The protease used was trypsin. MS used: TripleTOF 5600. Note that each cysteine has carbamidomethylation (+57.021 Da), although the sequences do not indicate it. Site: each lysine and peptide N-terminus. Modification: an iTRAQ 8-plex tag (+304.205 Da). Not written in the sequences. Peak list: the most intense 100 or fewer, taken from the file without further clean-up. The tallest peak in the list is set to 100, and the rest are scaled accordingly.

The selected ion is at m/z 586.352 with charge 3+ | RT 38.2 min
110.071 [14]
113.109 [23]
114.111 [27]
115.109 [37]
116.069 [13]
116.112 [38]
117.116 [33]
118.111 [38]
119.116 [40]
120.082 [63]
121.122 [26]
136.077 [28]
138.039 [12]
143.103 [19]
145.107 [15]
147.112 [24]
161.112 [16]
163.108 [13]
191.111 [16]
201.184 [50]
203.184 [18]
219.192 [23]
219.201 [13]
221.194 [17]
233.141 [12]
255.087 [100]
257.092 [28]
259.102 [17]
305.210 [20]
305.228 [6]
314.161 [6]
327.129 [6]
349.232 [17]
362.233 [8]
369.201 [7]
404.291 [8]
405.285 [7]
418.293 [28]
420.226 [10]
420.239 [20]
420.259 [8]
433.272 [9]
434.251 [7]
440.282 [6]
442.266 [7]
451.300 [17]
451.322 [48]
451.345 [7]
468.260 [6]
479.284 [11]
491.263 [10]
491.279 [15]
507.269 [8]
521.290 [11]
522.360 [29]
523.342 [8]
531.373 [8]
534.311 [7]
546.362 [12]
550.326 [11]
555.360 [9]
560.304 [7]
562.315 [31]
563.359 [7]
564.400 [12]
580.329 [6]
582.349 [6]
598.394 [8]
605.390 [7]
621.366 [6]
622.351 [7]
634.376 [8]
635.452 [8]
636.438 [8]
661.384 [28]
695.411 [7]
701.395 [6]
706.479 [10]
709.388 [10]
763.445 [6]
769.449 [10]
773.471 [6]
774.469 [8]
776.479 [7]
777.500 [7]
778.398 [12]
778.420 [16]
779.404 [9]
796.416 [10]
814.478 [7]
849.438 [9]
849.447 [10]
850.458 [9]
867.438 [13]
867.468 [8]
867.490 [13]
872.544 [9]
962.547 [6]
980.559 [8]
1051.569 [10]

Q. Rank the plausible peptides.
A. DAAFSALAAIAK
Estimated confidence: 0.99
Runners-up: nothing close

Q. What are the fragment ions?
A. reporter ion at 113.109, reporter ion at 114.111, reporter ion at 115.109, reporter ion at 116.112, reporter ion at 117.116, reporter ion at 118.111, reporter ion at 119.116, reporter ion at 121.122, b1 at 420.239, y1 at 451.322, b2 at 491.279, y2 at 522.360, a3 at 534.311, b3 at 562.315, y3 at 635.452, y4 at 706.479, b4 at 709.388, y5 at 777.500, b5-H2O at 778.398, b5-H2O+i at 779.404, b5 at 796.416, b6-H2O at 849.438, b6 at 867.438, b8 at 1051.569

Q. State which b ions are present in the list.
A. b1, b2, b3, b4, b5, b6 and b8.